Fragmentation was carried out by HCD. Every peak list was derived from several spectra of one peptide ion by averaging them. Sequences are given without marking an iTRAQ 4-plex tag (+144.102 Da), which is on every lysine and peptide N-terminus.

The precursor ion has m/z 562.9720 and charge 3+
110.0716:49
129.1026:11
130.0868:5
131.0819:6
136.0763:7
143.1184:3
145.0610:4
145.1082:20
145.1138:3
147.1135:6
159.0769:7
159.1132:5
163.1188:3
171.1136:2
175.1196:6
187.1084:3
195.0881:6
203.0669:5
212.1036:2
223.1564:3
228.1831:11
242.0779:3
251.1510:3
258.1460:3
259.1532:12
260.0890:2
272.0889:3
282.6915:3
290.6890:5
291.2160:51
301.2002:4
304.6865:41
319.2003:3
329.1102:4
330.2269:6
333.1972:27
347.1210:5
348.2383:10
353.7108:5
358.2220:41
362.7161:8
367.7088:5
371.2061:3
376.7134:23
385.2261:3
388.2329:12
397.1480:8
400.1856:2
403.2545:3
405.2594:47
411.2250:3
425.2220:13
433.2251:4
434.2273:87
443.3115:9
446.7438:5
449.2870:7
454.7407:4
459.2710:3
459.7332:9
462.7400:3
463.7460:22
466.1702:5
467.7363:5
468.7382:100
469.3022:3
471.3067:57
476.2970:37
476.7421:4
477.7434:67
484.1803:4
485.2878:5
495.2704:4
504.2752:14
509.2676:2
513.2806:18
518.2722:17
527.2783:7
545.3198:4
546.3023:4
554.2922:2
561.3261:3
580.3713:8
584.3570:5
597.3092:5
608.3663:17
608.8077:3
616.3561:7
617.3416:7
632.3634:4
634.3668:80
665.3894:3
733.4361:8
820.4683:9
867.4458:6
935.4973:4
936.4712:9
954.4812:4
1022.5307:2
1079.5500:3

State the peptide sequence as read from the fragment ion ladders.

Precursor m/z 562.9720, charge 3+, neutral mass 1685.894 Da.

We read the y series from the C-terminus, starting from water plus a proton (19.018):
y1 291.2160: +272.1982 = K(+144.10)
y2 405.2594: +114.0434 = N
y3 476.2970: +71.0376 = A
y5 634.3668: +158.0698 = perhaps A + S, or G + T (order unknown)
y6 733.4361: +99.0693 = V
y7 820.4683: +87.0322 = S
y8 935.4973: +115.0290 = D
y9 1022.5307: +87.0334 = S
y10 1079.5500: +57.0193 = G
Remainder from the last y ion to MH+: 607.35 = an open gap

From a start of one proton (1.007), the b ions read from the N-terminal end:
b1 259.1532: +258.1459 = N with the terminal +144.10
b2 358.2220: +99.0688 = V
b3 471.3067: +113.0847 = L/I
b4 608.3663: +137.0596 = H
b5 665.3894: +57.0231 = G
b7 867.4458: +202.0564 = perhaps D + S (order unknown)
b8 954.4812: +87.0354 = S

Reading, N- to C-terminus: NVLHGSDSV{158.0698}ANK (unresolved stretches are given as masses). L = Leu or Ile.

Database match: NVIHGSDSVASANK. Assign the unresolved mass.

AS weighs 158.069, for the gap of 158.0698.
Total: 1685.894 Da calculated, 1685.894 Da from the precursor.

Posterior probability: 99%
Fragment ions:
110.0716,H immonium
131.0819,int. AS-CO
143.1184,int. VA-CO
145.0610,int. GS
145.1082,intact tag
159.0769,int. AS
159.1132,int. SV-CO
171.1136,int. VA
187.1084,int. SV
195.0881,int. HG
203.0669,int. SD
223.1564,int. IH-CO
242.0779,int. GSD-H2O
251.1510,int. IH
258.1460,int. SVA
259.1532,b1+
260.0890,int. GSD
291.2160,y1+
304.6865,b4++
330.2269,a2+
333.1972,b5++
347.1210,int. GSDS
358.2220,b2+
367.7088,b6-H2O++
376.7134,b6++
388.2329,y2-NH3+
397.1480,int. HGSD
405.2594,y2+
425.2220,b7-H2O++
434.2273,b7++
443.3115,a3+
459.2710,y3-NH3+
459.7332,y8-NH3++
468.7382,b8-H2O++
471.3067,b3+
476.2970,y3+
477.7434,b8++
518.2722,b9-H2O++
527.2783,b9++
545.3198,y4-H2O+
546.3023,y4-NH3+
580.3713,a4+
597.3092,b11-H2O++
608.3663,b4+
608.8077,y11++
616.3561,y5-H2O+
617.3416,y5-NH3+
634.3668,y5+
665.3894,b5+
733.4361,y6+
820.4683,y7+
867.4458,b7+
935.4973,y8+
936.4712,b8-H2O+
954.4812,b8+
1022.5307,y9+
1079.5500,y10+